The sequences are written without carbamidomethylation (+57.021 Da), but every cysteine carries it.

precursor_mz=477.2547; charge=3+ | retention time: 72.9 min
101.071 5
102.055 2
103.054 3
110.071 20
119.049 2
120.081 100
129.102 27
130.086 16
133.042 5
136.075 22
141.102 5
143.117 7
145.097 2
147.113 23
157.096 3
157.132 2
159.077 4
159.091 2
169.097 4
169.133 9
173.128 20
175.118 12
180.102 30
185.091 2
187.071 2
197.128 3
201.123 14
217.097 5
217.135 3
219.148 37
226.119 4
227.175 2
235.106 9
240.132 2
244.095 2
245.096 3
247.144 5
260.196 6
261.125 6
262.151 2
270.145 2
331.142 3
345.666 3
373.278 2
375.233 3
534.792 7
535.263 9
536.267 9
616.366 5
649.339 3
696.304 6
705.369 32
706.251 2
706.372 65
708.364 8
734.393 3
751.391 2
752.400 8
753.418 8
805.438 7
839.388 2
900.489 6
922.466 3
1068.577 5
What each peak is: 101.07 Imm-Q, 110.07 Imm-H, 120.08 Imm-F, 129.10 y1-H2O, 130.09 y1-NH3, 147.11 y1, 197.13 b2-CH4SO, 260.20 y2, 261.13 b2, 270.15 internal TPA, 373.28 y3, 534.79 y9(2+), 616.37 y5, 696.30 internal PAFHQD, 753.42 y6, 900.49 y7, 1068.58 y9
Putative peptide: LM(+15.99)TPAFHQDILK
Posterior probability: 99%
Molecular formula: C65H104N16O18S
Source protein: CYP4B1 (MEDL_14075, A0A8S3QRQ8)
Protein's organism: Mytilus edulis
Neutral mass: 1428.742 Da
Stretches of unproven order: L1-M2, P4-A5, Q8-D9

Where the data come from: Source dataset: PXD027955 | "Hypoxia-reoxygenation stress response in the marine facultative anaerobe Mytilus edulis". The sample was prepared from Mytilus edulis. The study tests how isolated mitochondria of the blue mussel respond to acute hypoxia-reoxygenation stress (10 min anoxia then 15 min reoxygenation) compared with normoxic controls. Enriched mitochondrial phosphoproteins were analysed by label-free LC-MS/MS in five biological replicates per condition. Conditions of this sample: material: digestive gland mitochondria; extract: phosphoprotein enrichment; treatment: normoxic control. Protease: trypsin. Instrument: Q Exactive.